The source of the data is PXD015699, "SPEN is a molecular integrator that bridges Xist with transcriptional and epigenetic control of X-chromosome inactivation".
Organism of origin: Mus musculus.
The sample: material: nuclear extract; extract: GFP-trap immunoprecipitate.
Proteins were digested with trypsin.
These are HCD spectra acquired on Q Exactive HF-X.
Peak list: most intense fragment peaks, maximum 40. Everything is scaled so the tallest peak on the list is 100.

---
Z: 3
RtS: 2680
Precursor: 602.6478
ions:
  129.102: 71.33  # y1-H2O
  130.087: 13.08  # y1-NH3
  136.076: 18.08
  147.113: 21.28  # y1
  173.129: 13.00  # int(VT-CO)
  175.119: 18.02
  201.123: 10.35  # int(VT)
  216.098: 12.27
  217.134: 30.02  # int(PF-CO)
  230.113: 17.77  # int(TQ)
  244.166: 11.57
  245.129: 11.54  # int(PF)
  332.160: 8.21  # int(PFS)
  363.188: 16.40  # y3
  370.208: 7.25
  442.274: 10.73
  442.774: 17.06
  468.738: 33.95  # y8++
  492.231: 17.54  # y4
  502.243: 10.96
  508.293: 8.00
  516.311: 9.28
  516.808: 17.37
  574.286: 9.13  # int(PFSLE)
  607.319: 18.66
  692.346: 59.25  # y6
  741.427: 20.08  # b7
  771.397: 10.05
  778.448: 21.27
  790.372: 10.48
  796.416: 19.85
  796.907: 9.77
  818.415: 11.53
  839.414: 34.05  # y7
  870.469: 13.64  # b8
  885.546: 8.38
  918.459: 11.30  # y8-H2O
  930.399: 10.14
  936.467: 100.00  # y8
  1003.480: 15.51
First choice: VKNVTQAEPFSLETDK (0.90)
Elemental formula: C79H128N20O28; Share of listed intensity explained: 65%; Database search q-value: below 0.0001; Protein's organism: Mus musculus; Precursor neutral mass: 1804.922 Da; Order not shown by the fragments: V1-A7, S11-L12, T14-D15